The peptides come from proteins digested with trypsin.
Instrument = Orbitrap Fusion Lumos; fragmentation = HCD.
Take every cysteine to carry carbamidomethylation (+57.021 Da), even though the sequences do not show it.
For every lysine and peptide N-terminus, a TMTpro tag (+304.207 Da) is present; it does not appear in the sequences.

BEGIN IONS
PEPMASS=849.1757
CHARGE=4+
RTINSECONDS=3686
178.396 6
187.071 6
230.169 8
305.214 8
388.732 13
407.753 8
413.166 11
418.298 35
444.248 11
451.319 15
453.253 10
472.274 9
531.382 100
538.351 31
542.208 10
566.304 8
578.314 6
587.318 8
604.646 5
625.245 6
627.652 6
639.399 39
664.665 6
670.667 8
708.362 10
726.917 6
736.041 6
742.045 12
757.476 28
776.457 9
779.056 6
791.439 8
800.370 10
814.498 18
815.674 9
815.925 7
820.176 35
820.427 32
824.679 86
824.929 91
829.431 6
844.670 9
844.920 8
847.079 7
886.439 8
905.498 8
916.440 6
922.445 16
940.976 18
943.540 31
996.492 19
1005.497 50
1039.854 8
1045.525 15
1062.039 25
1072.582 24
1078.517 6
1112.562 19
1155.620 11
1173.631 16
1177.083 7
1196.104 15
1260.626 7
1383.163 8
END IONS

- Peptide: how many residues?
  21 residues long.

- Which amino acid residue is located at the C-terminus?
  K = lysine.

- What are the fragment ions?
  y1 at 451.319; y2 at 538.351; y3 at 639.399; y4 at 776.457; y4²⁺ at 388.732; y5 at 905.498; y5²⁺ at 453.253; y7²⁺ at 726.917; y8²⁺ at 791.439; y9³⁺ at 566.304; y10³⁺ at 604.646; b1 at 418.298; b2 at 531.382; b4 at 757.476; b5 at 814.498; b6 at 943.540; b7 at 1072.582; b8 at 1173.631; y5-H2O²⁺ at 444.248; y11-H3PO4²⁺ at 940.976; y12-H3PO4²⁺ at 1005.497; y13-H3PO4²⁺ at 1062.039; y14-H3PO4²⁺ at 1112.562; y15-H3PO4²⁺ at 1177.083; y19-H3PO4²⁺ at 1383.163; b8-H2O at 1155.620; b16-H3PO4²⁺ at 1196.104; b17-H3PO4²⁺ at 1260.626; parent-H3PO4⁴⁺ at 824.679; parent-H2O⁴⁺ at 844.670; parent-NH3⁴⁺ at 844.920; int(EG) at 187.071; int(PEGE) at 413.166; int(PEGEE) at 542.208; tag ion at 305.214; parent-H3PO4⁴⁺+i at 824.929

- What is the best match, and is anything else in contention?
  #1 LLPEGEETLES[Phospho]DDEKDEHTSK (confidence 0.99)

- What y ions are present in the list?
  y1, y2, y3, y4, y5, y7, y8, y9 and y10.

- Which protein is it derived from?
  UPF0690 protein C1orf52 (C1orf52, Q8N6N3), residues 148 to 168.

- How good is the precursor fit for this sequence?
  theoretical_mz=849.1746; error=+1.3 ppm.